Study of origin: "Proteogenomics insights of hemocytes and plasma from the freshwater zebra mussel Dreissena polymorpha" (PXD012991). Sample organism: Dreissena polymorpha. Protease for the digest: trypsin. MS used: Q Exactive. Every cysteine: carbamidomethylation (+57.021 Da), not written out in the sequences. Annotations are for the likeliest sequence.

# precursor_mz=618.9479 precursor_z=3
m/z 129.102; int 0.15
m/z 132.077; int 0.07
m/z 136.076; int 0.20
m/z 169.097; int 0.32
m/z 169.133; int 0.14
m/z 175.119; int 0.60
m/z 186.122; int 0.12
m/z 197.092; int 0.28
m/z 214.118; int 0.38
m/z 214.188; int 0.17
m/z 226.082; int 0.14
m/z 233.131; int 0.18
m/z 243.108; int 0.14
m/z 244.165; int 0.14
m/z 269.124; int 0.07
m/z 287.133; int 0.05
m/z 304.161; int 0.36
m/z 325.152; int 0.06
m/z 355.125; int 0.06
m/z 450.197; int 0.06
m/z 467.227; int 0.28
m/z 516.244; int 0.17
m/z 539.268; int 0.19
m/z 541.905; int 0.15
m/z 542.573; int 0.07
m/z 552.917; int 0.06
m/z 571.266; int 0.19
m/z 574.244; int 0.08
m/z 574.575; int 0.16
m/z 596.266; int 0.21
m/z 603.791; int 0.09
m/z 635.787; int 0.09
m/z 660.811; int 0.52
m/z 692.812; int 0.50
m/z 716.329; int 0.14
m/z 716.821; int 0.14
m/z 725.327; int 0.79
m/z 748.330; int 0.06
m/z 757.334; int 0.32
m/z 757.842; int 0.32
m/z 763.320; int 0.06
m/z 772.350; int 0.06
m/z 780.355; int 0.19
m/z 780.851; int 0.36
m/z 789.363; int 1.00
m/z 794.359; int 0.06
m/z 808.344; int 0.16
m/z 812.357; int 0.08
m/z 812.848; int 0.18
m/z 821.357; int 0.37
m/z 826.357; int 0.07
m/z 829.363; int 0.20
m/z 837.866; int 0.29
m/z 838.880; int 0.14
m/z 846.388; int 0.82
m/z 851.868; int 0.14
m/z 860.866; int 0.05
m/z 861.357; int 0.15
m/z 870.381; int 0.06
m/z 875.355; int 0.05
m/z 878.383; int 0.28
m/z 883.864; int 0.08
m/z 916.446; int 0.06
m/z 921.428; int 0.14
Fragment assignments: y1 175.119, y2 304.161, y3 467.227, y4 596.266, y8 2+ 571.266, y9 2+ 635.787, y10 2+ 692.812, y11 2+ 757.334, y12 2+ 821.357, y13 2+ 878.383, b2 214.118, y2-NH3 287.133, y3-NH3 450.197, y6-CH4SO 808.344, y7-CH4SO 921.428, y8-CH4SO 2+ 539.268, y9-CH4SO 2+ 603.791, y10-CH4SO 2+ 660.811, y11-H2O 2+ 748.330, y12-CH4SO 2+ 789.363, y12-H2O 2+ 812.357, y12-NH3 2+ 812.848, y13-CH4SO 2+ 846.388, b2-NH3 197.092, b3-NH3 325.152, a2 186.122, immonium Y 136.076, y11 2+ M+1 757.842
Possible sequences: {"VNQENERLM(+15.99)EEYER": 0.99}
Elemental formula: C75H119N23O30S
Monoisotopic mass: 1853.8214 Da
Error: +0.3 ppm
From protein: F-actin cross-linking protein (DPMN_090261, A0A9D4KXE1)
Neutral mass: 1853.822 Da